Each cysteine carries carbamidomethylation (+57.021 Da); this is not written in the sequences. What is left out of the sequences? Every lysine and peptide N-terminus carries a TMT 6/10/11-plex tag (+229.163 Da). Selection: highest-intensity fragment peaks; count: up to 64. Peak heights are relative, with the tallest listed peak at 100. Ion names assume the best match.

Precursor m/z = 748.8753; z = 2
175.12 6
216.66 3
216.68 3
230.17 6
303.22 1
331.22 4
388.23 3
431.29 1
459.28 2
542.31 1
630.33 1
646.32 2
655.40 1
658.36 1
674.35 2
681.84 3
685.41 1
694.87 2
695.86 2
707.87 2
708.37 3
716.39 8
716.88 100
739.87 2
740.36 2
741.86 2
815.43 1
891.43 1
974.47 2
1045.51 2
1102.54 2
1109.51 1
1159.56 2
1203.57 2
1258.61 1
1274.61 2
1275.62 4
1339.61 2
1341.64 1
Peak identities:
175.12 → y1 +R
388.23 → y3 +NV
331.22 → b1 +T
459.28 → b2 +Q
1109.51 → b7
1102.54 → y9-CH4SO
542.31 → b3-CH4SO
655.40 → b4-CH4SO
815.43 → b5-CH4SO
1159.56 → b8-CH4SO
303.22 → a1
431.29 → a2
716.88 → precursor-CH4SO²⁺
739.87 → precursor-H2O²⁺
740.36 → precursor-NH3²⁺
230.17 → intact tag
Top candidate: TQM[Oxidation]LCTENVR
How sure: 0.90
Next best: nothing close
Theoretical neutral mass: 1495.7326 Da
Intensity explained: 73%
Backbone bonds with an ion: 4 of 9
Observed mass: 1495.736 Da
Order taken from the database: M3-E7, N8-V9

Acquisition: The sample comes from Rattus norvegicus. Conditions of this sample: material: adenohypophysis; multiplexed conditions: negative control and GnRH (gonadorelin) treated. Cleavage enzyme: trypsin. MS2 spectra: HCD, acquired on Q Exactive HF.